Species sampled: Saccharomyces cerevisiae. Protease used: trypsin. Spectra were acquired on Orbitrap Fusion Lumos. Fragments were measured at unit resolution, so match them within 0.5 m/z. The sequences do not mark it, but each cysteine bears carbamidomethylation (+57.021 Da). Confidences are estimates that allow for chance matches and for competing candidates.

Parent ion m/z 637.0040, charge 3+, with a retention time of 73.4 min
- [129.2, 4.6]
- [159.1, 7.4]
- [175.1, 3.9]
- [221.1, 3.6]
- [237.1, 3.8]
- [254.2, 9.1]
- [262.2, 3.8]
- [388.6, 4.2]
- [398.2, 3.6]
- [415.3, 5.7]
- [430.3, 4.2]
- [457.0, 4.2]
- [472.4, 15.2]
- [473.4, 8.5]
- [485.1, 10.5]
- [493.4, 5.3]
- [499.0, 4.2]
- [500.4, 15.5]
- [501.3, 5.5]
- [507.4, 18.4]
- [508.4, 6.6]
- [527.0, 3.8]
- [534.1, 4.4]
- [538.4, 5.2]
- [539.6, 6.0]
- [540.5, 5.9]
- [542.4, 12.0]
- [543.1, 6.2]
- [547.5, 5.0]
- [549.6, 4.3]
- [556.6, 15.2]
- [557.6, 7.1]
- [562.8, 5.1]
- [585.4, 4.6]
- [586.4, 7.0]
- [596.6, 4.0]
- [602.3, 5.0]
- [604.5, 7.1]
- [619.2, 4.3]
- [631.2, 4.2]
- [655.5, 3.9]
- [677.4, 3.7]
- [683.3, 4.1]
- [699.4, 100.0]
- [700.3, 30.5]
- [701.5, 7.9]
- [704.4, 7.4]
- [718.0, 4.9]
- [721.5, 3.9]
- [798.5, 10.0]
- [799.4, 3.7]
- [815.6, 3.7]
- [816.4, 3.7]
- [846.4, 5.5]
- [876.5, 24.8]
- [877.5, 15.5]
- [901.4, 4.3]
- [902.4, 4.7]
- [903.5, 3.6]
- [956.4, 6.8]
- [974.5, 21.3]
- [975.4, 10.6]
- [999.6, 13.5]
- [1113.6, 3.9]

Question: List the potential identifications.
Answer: RPVS[+79.9663]IAAAQHVPTAPASR 0.99

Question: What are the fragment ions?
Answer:
y7	699.4
y7 iso1	700.3
b9-H3PO4 or y17^2	876.5
b9	974.5
b10-H3PO4^2	507.4
b10^2	556.6
b9 iso1	975.4
y8	798.5
b2	254.2
b6	704.4
b8	846.4
y6	602.3
a1	129.2
y4	430.3
y1	175.1
y2	262.2
b2-NH3	237.1
y8 iso1	799.4
b7-H3PO4	677.4

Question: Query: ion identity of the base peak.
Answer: The signal at m/z 699.4 is annotated y7: the last 7 residues (PTAPASR), charge 1+.

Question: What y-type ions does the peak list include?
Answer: y1, y2, y4, y6, y7 and y8.